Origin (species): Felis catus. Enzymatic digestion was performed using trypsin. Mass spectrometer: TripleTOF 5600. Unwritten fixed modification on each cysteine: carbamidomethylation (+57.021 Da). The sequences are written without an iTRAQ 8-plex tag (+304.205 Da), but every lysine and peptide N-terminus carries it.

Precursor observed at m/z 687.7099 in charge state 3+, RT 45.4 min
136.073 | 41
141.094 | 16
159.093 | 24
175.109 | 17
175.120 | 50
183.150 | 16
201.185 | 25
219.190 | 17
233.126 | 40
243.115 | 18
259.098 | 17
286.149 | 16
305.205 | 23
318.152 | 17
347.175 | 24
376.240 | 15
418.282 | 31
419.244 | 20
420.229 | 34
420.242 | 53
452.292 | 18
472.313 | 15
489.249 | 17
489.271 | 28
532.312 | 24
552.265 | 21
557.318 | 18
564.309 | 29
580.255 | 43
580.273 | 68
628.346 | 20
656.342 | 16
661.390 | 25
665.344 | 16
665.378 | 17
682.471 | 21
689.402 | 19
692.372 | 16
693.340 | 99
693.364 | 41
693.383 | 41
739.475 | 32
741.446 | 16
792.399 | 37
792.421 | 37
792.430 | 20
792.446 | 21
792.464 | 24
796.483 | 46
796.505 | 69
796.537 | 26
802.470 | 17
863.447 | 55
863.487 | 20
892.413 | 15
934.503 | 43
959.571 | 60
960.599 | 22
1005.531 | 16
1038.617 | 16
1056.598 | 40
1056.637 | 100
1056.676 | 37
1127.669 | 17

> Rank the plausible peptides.
DCLVAAAPYGGPIALLR (prob. 99%)

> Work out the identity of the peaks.
175.120 [y1+], 420.242 [b1+], 552.265 [a2+], 580.273 [b2+], 682.471 [y6+], 693.364 [b3+], 739.475 [y7+], 741.446 [y15++], 792.421 [b4+], 796.505 [y8+], 863.447 [b5+], 934.503 [b6+], 959.571 [y9+], 1005.531 [b7+], 1056.637 [y10+], 1127.669 [y11+]

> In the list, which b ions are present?
b1, b2, b3, b4, b5, b6 and b7.

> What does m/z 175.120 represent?
The m/z 175.120 peak is y1+, meaning the last residue (R), charge 1+.

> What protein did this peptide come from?
Vacuolar protein sorting-associated protein 16 homolog (VPS16, A0ABI8A607), residues 35 to 51.

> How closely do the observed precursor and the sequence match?
Theoretical m/z 687.7205; mass error -15.3 ppm.